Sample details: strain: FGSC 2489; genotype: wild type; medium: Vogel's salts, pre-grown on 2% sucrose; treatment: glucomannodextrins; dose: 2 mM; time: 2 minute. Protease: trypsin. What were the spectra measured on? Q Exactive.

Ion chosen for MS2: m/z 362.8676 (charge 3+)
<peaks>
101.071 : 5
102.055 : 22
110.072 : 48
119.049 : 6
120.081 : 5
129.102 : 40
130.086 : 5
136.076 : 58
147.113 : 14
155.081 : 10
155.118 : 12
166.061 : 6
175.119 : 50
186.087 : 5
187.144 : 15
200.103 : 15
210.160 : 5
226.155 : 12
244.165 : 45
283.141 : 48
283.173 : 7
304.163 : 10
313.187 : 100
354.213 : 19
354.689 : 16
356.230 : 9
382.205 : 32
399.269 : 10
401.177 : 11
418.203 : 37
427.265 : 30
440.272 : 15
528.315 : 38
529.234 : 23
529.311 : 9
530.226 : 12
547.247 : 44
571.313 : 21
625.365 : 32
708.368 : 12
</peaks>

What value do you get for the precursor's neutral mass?
From (m/z − 1.00728) × 3 we get 1085.581 Da.

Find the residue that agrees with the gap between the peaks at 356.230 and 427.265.
For a gap of 71.035, the match is alanine (A), with residue mass 71.037.

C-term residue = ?
Residue: arginine (R).

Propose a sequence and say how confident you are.
1. KVQALENER (very strong, 99%)

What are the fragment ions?
101.07  immonium Q
102.06  immonium E
175.12  y1
210.16  b2-H2O
304.16  y2
313.19  internal QAL
356.23  b3
399.27  a4
401.18  y3-NH3
418.20  y3
427.27  b4
529.23  y4-H2O
530.23  y4-NH3
547.25  y4

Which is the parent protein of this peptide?
Tropomyosin (tpm, V5ILA3), residues 122 to 130.

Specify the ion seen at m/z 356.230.
Assignment for m/z 356.230: b3, i.e. the first 3 residues (KVQ), charge 1+.

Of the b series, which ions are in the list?
b3 and b4.

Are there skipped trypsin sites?
Missed cleavage count: 1; located after K1.